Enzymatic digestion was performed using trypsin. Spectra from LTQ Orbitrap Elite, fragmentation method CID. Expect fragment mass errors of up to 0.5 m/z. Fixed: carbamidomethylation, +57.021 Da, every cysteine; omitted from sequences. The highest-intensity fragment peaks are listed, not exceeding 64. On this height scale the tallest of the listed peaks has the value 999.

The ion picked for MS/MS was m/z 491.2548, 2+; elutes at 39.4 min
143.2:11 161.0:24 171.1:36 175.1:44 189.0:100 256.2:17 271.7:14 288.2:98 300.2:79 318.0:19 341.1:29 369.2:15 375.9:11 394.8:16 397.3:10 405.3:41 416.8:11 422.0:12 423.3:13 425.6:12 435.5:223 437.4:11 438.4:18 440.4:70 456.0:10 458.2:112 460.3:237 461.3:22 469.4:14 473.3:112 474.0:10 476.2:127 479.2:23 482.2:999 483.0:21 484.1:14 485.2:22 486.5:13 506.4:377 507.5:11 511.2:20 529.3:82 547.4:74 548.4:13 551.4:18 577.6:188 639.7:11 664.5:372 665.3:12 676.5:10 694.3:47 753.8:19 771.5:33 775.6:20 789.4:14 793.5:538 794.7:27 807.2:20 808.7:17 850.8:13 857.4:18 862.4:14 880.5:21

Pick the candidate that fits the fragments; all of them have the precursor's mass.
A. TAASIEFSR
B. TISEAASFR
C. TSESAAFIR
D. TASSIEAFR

The answer is TSESAAFIR, option C. Matches (b and y ions) = 6 for A, 6 for B, 17 for C and 7 for D.

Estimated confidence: 99%
Peak annotations: y1 +R 175.1; y2 +I 288.2; y3 +F 435.5; y4 +A 506.4; y5 +A 577.6; y6 +S 664.5; y7 +E 793.5; y8 +S 880.5; b2 +TS 189.0; b4 +ES 405.3; b5 +A 476.2; b6 +A 547.4; b7 +F 694.3; b2-H2O 171.1; b3-H2O 300.2; b5-H2O 458.2; b6-H2O 529.3; a2 161.0; parent-H2O++ 482.2; y4 13C 507.5; b6 13C 548.4; y6 13C 665.3; y7 13C 794.7